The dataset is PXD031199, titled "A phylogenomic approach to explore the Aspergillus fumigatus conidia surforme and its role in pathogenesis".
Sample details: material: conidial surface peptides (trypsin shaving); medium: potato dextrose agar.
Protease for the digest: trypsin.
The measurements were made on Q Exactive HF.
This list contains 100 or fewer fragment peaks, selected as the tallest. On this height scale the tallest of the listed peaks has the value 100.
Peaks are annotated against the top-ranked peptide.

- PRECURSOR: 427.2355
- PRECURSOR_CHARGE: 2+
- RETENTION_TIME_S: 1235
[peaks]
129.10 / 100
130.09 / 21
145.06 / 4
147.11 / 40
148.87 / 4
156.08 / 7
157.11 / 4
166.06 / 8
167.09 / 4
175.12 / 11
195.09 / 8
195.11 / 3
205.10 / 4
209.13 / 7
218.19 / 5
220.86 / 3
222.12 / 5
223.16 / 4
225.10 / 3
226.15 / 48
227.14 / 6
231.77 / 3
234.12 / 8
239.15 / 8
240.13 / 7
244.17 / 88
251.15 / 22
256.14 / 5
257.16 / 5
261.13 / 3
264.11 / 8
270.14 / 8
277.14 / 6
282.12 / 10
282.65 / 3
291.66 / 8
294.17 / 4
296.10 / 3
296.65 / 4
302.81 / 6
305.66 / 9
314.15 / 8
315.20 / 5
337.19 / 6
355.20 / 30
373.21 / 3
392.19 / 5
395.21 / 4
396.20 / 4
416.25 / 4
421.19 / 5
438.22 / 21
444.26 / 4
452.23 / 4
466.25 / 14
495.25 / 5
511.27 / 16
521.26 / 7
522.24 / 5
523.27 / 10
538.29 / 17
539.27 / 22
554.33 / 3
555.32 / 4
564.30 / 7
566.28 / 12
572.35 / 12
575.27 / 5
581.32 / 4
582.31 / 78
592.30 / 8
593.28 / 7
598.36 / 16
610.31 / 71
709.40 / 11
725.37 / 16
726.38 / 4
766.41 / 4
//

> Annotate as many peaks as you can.
147.11 y1 | 244.17 y2 | 315.20 y3 | 416.25 y4 | 294.17 b2 | 438.22 b4 | 539.27 b5 | 270.14 b5++ | 610.31 b6 | 305.66 b6++ | 129.10 y1-H2O | 130.09 y1-NH3 | 226.15 y2-H2O | 227.14 y2-NH3 | 277.14 b2-NH3 | 421.19 b4-NH3 | 521.26 b5-H2O | 522.24 b5-NH3 | 261.13 b5-H2O++ | 592.30 b6-H2O | 593.28 b6-NH3 | 296.65 b6-H2O++ | 511.27 a5 | 582.31 a6 | 264.11 int. HGS-H2O | 282.12 int. HGS

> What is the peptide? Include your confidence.
RHGSTAPK (0.98)